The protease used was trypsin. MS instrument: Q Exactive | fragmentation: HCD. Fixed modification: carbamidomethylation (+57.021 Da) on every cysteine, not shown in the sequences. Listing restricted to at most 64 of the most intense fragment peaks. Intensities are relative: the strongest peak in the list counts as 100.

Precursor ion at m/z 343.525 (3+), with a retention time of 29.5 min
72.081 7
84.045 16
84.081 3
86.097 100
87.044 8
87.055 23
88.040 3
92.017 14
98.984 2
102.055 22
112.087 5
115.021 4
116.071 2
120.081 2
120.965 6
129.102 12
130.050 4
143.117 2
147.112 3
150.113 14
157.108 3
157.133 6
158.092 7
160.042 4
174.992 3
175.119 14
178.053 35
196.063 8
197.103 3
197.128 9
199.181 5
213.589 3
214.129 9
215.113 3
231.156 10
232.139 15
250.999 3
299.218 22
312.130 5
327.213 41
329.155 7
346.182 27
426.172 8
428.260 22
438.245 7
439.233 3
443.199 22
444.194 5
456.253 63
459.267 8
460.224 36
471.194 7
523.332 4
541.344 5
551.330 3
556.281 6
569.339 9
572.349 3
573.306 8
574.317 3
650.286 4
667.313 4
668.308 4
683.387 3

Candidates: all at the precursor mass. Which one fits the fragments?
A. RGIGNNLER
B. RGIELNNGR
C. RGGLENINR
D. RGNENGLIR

Which one? B, RGIELNNGR. How many b and y ions does each candidate match? 3 for A, 10 for B, 2 for C and 3 for D.

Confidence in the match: near certain
Identified fragments: 175.119: y1; 232.139: y2; 346.182: y3; 460.224: y4; 573.306: y5; 214.129: b2; 327.213: b3; 456.253: b4; 569.339: b5; 683.387: b6; 157.108: y1-H2O; 158.092: y1-NH3; 215.113: y2-NH3; 329.155: y3-NH3; 443.199: y4-NH3; 556.281: y5-NH3; 197.103: b2-NH3; 438.245: b4-H2O; 439.233: b4-NH3; 551.330: b5-H2O; 299.218: a3; 428.260: a4; 541.344: a5; 84.045: Imm-E-H2O; 86.097: Imm-L/I; 87.055: Imm-N; 102.055: Imm-E; 112.087: Imm-R-NH3